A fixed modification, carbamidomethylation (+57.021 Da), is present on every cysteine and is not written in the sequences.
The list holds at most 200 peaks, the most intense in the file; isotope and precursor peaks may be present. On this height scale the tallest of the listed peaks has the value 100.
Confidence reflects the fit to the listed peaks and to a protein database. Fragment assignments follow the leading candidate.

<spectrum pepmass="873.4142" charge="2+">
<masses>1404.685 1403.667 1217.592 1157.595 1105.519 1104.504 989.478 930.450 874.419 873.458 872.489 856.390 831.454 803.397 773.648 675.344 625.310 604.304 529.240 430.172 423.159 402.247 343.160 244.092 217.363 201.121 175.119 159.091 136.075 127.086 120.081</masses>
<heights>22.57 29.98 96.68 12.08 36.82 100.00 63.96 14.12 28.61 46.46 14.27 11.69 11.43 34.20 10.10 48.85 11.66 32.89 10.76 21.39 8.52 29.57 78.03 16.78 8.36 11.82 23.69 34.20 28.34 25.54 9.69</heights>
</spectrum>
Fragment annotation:
y1 +R 175.119
y3 +LN 402.247
y5 +SD 604.304
y6 +A 675.344
y7 +Q 803.397
y8 +W 989.478
y9 +D 1104.504
y10 +L 1217.592
y11 +W 1403.667
b3 +VDQ 343.160
b4 +W 529.240
DQ internal 244.092
DQW internal 430.172
immonium W 159.091
Possible peptides:
1. VDQWLDWQASDLNR: secure
PTMs: none
Elemental formula: C77H112N22O25
Calculated mass: 1744.8169 Da
Bond coverage: 9 of 13
Precursor neutral mass: 1744.814 Da

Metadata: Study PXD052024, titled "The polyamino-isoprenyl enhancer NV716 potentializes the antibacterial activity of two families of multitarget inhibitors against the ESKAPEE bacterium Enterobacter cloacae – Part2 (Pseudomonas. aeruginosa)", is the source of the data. Species: Pseudomonas aeruginosa BWHPSA046. The sample: strain: PAO1; material: total cell lysate; extract: streptavidin enrichment of desthiobiotin-clicked proteins. The proteins underwent trypsin digestion. The peptides were measured on Q Exactive Plus. The software merged each recognised isotope cluster into one peak at charge 1.